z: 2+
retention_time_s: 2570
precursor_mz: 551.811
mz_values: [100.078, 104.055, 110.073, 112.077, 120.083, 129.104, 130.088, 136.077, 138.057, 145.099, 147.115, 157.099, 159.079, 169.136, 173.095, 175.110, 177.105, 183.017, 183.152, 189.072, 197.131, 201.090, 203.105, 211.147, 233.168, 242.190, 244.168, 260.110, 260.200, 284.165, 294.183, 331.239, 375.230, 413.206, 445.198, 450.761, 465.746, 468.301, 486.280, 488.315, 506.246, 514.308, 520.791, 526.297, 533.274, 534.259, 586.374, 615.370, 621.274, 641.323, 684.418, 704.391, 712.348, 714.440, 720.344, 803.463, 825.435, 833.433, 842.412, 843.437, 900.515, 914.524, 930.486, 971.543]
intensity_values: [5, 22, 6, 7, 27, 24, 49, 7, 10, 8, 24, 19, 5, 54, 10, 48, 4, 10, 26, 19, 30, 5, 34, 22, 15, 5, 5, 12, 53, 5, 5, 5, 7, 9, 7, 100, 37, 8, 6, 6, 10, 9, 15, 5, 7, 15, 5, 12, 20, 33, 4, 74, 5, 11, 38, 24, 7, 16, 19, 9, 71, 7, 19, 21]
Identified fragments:
147.12,y1
260.20,y2
375.23,y3
488.32,y4
704.39,y6
803.46,y7
900.52,y8
450.76,y8^2
203.11,b2
129.10,y1-H2O
130.09,y1-NH3
242.19,y2-H2O
175.11,a2
169.14,PV-CO internal
197.13,PV internal
284.17,PVS internal
413.21,PVSE internal
445.20,SEID internal
526.30,PVSEI internal
641.32,PVSEID internal
Sequence: TTPVSEIDLK [0.99]
Theoretical neutral mass: 1101.5918 Da | Matched intensity: 54% | Bonds covered: 7 of 9 | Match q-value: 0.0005 | Stretches of unproven order: S5-E6
Probable second peptide in the scan: MGAEVFHALK (2+, m/z 551.79): b2 189.07, b3 260.11, y3 331.24, y4 468.30, y5 615.37, y6 714.44, y8 914.52, y9 971.54

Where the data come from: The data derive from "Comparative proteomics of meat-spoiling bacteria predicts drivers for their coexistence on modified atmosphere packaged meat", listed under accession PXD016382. Recorded for this sample: material: bacterial cells; medium: meat simulation medium; time: exponential growth phase. Peptides were produced with trypsin as the protease. Acquisition details: instrument Q Exactive HF-X, fragmentation HCD.